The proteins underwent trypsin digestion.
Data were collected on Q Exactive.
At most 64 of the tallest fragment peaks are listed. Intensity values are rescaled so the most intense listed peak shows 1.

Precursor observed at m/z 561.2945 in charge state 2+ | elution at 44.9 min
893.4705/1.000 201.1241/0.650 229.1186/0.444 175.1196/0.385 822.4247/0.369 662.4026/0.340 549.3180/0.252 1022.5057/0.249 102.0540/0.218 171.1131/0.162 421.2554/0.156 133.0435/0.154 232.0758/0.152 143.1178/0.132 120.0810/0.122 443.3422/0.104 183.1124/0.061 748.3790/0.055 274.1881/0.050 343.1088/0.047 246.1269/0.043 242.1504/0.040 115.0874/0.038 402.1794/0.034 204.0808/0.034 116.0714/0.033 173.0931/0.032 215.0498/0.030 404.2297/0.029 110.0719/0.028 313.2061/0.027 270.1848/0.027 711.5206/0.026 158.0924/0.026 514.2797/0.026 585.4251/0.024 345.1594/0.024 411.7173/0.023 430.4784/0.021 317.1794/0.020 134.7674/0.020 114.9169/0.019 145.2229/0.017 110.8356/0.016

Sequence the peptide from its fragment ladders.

The 2+ precursor at m/z 561.2945 corresponds to a neutral mass of 1120.574 Da.

y ions read from the C-terminal end; the starting point is water plus a proton (19.018):
y1 175.1196: +156.1018 = R
y2 274.1881: +99.0685 = V
y3 421.2554: +147.0673 = F
y4 549.3180: +128.0626 = Q
y5 662.4026: +113.0846 = L/I
y6 822.4247: +160.0221 = C(+57.02)
y7 893.4705: +71.0458 = A
y8 1022.5057: +129.0352 = E
Whole peptide (MH+) minus the last y ion: 99.08 = V

Result: VEAC[Carbamidomethyl]LQFVR, 1120.570 Da (calculated). The masses do not tell L from I, so that choice is not read from the ladders.

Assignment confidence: 99%
Explained peaks:
immonium E 102.0540
immonium F 120.0810
immonium C(cam) 133.0435
y1-NH3+ 158.0924
y1+ 175.1196
a2+ 201.1241
int. AC[Carbamidomethyl]-CO 204.0808
b2+ 229.1186
int. AC[Carbamidomethyl] 232.0758
int. LQ 242.1504
y2+ 274.1881
int. AC[Carbamidomethyl]L 345.1594
int. C[Carbamidomethyl]LQ 402.1794
y3-NH3+ 404.2297
y6++ 411.7173
y3+ 421.2554
y4+ 549.3180
y5+ 662.4026
y6+ 822.4247
y7+ 893.4705
y8+ 1022.5057